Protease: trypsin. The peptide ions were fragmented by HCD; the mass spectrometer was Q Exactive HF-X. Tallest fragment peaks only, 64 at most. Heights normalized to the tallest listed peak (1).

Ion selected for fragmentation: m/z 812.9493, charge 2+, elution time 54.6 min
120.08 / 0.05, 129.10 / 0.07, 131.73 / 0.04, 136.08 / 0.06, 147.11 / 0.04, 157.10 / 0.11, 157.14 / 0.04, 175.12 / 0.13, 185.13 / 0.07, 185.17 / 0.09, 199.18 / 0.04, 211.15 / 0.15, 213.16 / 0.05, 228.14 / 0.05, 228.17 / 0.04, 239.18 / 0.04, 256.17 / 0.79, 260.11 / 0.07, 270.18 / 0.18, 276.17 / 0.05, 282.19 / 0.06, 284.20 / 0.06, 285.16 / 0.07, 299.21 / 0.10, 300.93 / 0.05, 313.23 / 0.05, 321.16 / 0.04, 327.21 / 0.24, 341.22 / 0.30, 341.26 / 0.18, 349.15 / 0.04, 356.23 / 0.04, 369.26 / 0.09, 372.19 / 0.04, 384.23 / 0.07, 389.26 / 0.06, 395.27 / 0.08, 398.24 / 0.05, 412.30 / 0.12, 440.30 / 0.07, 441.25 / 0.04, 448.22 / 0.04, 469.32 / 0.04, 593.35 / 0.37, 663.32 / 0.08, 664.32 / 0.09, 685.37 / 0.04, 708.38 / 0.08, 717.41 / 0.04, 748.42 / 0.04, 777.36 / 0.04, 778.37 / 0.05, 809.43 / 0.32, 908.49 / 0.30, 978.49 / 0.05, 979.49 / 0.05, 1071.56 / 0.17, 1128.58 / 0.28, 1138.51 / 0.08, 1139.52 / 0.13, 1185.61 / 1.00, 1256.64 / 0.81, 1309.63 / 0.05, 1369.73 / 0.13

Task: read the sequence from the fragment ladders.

The precursor, m/z 812.9493 with charge state 2+, has neutral mass 1623.884 Da.

y fragments, read from the C-terminus, starting with one water and one proton (19.018):
y1 175.12: +156.10 = R
y2 276.17: +101.05 = T
y3 389.26: +113.09 = L/I
y5 593.35: +204.09 = a mass that would fit F + G
y6 708.38: +115.03 = D
y7 809.43: +101.05 = T
y8 908.49: +99.06 = V
y9 1071.56: +163.07 = Y
y10 1128.58: +57.02 = G
y11 1185.61: +57.03 = G
y12 1256.64: +71.03 = A
y13 1369.73: +113.09 = L/I
Taking the last y ion from MH+ leaves 255.16 = a mass that would fit R + V

Here is the b series, read from the N-terminus and starting from a proton (1.007):
b(n) 157.10: +156.09 = a mass that would fit R, or G + V
b(n) 256.17: +99.07 = V
b(n) 717.41: +461.24 = a gap, left open

Combined: [156.09 Da]VLAGGYVTD[204.09 Da]LTR. These steps give only the mass of each gap. Mass does not tell L from I, so L stands for either.

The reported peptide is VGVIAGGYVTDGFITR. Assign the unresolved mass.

156.09 Da is VG, whose residues add up to 156.090.
204.09 Da is GF, whose residues add up to 204.090.
Total: 1623.862 Da calculated, 1623.884 Da from the precursor.

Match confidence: 99%
Ions assigned:
m/z 120.08: Imm-F
m/z 129.10: a2
m/z 136.08: Imm-Y
m/z 157.10: b2
m/z 157.14: internal IA-CO
m/z 175.12: y1
m/z 185.13: internal IA
m/z 185.17: internal VI-CO
m/z 213.16: internal VI
m/z 228.17: a3
m/z 256.17: b3
m/z 270.18: internal GVI
m/z 276.17: y2
m/z 284.20: internal VIA
m/z 341.22: internal GVIA
m/z 349.15: internal AGGY
m/z 389.26: y3
m/z 593.35: y5
m/z 685.37: y13 2+
m/z 708.38: y6
m/z 717.41: b8
m/z 809.43: y7
m/z 908.49: y8
m/z 1071.56: y9
m/z 1128.58: y10
m/z 1185.61: y11
m/z 1256.64: y12
m/z 1369.73: y13